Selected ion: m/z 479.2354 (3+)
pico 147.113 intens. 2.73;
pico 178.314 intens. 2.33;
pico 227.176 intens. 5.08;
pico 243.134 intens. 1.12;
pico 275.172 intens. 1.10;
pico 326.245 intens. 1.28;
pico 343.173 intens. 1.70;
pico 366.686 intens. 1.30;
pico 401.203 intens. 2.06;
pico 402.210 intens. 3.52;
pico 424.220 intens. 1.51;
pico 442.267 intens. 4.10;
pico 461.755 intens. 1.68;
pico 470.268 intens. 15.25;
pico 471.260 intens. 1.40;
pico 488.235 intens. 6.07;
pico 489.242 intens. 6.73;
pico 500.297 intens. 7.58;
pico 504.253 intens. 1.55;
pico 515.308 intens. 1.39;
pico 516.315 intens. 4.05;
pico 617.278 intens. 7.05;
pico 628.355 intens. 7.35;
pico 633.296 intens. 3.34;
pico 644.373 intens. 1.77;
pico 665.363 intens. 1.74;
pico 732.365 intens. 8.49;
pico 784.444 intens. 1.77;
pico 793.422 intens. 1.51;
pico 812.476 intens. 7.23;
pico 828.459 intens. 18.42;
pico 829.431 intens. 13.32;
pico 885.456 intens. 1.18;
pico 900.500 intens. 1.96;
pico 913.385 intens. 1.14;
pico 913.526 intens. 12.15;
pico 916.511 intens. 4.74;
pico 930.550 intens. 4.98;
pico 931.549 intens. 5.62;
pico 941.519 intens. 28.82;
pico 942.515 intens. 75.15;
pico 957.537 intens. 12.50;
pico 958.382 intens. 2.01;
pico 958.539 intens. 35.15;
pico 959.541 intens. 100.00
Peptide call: FM[Oxidation]EDTAAEKLHK (0.60)
Observed mass: 1434.684 Da
Peak identities:
147.113  y1

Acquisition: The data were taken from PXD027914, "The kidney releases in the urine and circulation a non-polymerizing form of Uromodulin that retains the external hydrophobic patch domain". organism=Homo sapiens. Protein digestion was performed with trypsin. The technique used to fragment the peptides was EThcD.